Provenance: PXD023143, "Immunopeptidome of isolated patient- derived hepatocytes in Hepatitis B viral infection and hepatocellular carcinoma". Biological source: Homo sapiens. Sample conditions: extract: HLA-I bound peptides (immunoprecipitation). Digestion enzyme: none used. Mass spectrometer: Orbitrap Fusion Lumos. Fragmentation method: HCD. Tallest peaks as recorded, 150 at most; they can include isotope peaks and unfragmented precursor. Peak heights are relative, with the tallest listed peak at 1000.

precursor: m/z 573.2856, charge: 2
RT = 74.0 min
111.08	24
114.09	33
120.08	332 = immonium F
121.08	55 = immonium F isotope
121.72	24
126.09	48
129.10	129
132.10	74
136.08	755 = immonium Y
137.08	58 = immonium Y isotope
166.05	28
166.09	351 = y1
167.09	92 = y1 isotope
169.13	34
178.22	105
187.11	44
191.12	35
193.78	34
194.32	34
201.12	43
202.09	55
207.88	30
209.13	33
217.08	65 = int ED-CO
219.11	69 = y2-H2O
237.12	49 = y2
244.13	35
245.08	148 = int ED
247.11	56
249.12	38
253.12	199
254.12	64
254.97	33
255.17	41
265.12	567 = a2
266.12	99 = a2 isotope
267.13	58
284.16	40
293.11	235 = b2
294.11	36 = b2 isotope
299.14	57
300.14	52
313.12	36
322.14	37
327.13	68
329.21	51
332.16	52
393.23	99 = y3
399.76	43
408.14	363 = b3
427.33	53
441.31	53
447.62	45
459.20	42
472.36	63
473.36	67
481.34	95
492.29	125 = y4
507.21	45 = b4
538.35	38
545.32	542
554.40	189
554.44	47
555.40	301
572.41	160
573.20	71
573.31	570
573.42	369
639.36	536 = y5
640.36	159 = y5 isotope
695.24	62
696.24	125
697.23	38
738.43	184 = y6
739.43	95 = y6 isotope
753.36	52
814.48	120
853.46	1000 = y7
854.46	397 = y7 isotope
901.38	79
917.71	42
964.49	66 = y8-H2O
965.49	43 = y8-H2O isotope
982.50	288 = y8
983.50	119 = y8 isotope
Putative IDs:
1) YEDVFVRAF - 0.99
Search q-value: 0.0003
Protein: Fatty acid CoA ligase Acsl3 (ACSL3, O95573)
Location: 137-145
Order taken from the database: none